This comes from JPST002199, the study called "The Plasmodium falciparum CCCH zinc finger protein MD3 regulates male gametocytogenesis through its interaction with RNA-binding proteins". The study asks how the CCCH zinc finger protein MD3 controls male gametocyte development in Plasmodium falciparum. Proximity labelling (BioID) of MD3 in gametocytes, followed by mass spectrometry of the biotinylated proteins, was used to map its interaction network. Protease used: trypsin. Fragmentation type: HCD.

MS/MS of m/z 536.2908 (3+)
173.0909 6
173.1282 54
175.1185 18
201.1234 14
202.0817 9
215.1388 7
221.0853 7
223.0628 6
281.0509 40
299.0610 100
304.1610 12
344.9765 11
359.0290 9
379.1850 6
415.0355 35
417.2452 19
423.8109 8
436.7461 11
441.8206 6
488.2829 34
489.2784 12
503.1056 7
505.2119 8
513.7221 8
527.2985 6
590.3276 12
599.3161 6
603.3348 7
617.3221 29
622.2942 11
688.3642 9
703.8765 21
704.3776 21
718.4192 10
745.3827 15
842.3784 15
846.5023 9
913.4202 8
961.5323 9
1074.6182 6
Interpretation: SLSNMLDKKTTVNR
Assignment confidence: 0.99
Formula: C66H119N21O23S
Theoretical neutral mass: 1605.8508 Da
Precursor error: -0.2 ppm
Explained intensity: 30%
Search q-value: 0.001
Residues the ladder does not order: S1-L2, S3-N4, T11-N13
What each peak is: 175.1185 is y1 +R | 489.2784 is y4 +TVN | 590.3276 is y5 +T | 718.4192 is y6 +K | 846.5023 is y7 +K | 961.5323 is y8 +D | 1074.6182 is y9 +L | 603.3348 is y10^2 +M | 703.8765 is y12^2 +SN | 201.1234 is b2 +SL | 173.1282 is a2 | 704.3776 is y12^2 iso1